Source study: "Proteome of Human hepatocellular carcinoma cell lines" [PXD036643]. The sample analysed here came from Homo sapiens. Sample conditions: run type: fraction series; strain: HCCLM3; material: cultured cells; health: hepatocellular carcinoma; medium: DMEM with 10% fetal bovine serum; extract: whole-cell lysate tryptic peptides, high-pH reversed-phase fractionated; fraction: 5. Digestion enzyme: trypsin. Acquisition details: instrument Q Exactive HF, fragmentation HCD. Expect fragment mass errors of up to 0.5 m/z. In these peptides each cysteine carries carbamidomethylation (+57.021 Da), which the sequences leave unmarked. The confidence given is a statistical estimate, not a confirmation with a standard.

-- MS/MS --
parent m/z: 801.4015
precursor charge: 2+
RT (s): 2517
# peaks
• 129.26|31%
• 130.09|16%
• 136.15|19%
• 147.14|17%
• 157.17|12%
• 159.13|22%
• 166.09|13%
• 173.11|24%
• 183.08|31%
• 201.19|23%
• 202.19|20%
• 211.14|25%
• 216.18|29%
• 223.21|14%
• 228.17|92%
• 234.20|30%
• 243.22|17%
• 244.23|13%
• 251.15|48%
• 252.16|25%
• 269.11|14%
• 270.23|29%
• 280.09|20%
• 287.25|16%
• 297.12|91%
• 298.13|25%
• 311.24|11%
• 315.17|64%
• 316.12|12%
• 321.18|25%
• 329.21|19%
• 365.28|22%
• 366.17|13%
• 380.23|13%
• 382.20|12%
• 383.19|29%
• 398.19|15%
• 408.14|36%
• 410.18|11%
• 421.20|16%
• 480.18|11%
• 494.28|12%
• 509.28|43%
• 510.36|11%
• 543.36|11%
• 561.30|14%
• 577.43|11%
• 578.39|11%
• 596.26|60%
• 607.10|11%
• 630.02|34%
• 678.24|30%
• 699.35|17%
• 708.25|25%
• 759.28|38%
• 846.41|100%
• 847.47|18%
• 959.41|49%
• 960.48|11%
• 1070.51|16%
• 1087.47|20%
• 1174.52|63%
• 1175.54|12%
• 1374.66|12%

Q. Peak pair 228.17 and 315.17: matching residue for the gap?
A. Measured gap 87.00 versus residue mass 87.03: a match to serine (S).

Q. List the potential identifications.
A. LNSLSQLSYSTSSSK (secure)

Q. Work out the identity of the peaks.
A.
imm. Y	136.15
y(1)	147.14
b(2)-NH3	211.14
y(2)-H2O	216.18
b(2)	228.17
y(2)	234.20
a(3)	287.25
b(3)-H2O	297.12
b(3)	315.17
y(3)	321.18
y(7)^2+	380.23
y(4)	408.14
b(4)-H2O	410.18
y(9)^2+	480.18
y(5)	509.28
y(5) iso1	510.36
y(6)	596.26
y(7)	759.28
y(8)	846.41
y(8) iso1	847.47
y(9)	959.41
y(9) iso1	960.48
y(10)-NH3	1070.51
y(10)	1087.47
y(11)	1174.52
y(11) iso1	1175.54
y(13)	1374.66

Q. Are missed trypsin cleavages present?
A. None.

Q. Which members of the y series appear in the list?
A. y1, y2, y3, y4, y5, y6, y7, y8, y9, y10, y11 and y13.